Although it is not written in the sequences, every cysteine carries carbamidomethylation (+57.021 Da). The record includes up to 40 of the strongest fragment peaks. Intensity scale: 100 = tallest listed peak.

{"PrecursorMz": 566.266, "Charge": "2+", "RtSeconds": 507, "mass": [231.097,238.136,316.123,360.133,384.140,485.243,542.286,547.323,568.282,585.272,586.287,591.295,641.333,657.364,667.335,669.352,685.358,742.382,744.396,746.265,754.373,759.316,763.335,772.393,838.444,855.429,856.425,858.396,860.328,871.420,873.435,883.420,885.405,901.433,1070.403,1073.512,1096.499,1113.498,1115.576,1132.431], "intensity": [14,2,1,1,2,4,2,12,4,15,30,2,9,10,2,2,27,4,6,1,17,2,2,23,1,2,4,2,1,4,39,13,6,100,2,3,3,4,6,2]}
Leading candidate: RDVNTVSEPD (confidence 99%)
Chemical formula: C45H74N14O20
Share of listed intensity explained: 75%
Bonds covered: 5 of 9
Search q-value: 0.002
Cleavage: one end was not made by the enzyme
Order not fixed by the main ion series: R1-N4, P9-D10
Interpreted peaks:
| m/z | ion |
|---|---|
| 901.433 | b8 |
| 873.435 | a8 |
| 586.287 | b5 |
| 685.358 | b6 |
| 772.393 | b7 |
| 754.373 | b7-H2O |
| 231.097 | y2 |
| 883.420 | b8-H2O |
| 657.364 | a6 |
| 744.396 | a7 |
| 485.243 | b4 |
| 568.282 | b5-H2O |
| 667.335 | b6-H2O |
| 360.133 | y3 |

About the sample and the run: The peptides result from digestion with trypsin. Measured on timsTOF Pro.